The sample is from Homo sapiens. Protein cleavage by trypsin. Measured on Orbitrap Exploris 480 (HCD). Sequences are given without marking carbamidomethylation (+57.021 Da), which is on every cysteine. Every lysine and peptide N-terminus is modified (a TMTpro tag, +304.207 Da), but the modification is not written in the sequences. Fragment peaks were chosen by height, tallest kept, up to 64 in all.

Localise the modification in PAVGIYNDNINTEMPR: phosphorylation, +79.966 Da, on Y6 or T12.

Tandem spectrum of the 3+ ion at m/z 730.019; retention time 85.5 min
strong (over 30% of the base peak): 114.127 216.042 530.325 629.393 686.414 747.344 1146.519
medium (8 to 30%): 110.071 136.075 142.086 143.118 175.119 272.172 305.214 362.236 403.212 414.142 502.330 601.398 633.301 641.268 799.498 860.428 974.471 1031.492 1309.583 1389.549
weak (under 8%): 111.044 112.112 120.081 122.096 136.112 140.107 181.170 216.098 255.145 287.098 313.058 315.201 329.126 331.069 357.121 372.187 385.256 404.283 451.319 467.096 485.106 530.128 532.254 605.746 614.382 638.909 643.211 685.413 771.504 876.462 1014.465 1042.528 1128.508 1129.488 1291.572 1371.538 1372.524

y5+ at 633.301, y6+ at 747.344 and y7+ at 860.428 can be matched with the modification on Y6, but not with it on T12. The site turns out to be Y6: PAVGIY[+79.9663]NDNINTEMPR.

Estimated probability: 0.95
Peak labels:
136.08,imm. Y
175.12,y1+
216.04,imm. Y(ph)
255.15,y2-NH3+
272.17,y2+
305.21,cleaved tag
403.21,y3+
414.14,internal GIY[+79.9663]
532.25,y4+
601.40,a4+
629.39,b4+
633.30,y5+
747.34,y6+
860.43,y7+
974.47,y8+